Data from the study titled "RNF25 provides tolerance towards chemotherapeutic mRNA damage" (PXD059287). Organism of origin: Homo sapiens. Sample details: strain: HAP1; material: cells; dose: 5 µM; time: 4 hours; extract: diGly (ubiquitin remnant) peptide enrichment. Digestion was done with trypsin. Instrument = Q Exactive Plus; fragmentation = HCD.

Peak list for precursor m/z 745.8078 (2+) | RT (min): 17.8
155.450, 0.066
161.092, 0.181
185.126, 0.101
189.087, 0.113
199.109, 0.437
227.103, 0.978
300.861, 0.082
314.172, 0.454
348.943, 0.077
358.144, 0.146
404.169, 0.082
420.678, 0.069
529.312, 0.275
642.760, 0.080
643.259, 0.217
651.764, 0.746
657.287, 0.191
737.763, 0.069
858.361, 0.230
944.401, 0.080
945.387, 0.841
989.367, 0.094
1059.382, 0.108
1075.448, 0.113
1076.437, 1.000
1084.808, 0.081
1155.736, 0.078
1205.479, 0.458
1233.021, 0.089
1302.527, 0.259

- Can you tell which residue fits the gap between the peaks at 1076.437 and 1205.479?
  The gap is 129.042, which matches glutamate (E), residue mass 129.043.

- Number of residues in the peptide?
  It has 13 residues.

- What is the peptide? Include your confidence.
  TSPEMSNSNNDER(+10) (0.99)

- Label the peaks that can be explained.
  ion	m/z
a2	161.092
y1	185.126
b2	189.087
int. PE-CO	199.109
int. PE	227.103
y2	314.172
int. PEM	358.144
y7-H2O 2+	420.678
y11-H2O 2+	642.760
y11-NH3 2+	643.259
y11 2+	651.764
y5	657.287
y7	858.361
y8	945.387
y9	1076.437
y10	1205.479
y11	1302.527

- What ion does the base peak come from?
  At m/z 1076.437: y9, corresponding to the last 9 residues (MSNSNNDER), charge 1+.

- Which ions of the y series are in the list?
  y1, y2, y5, y7, y8, y9, y10 and y11.

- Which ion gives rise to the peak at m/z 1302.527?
  The identity of the m/z 1302.527 peak is y11: the last 11 residues (PEMSNSNNDER), charge 1+.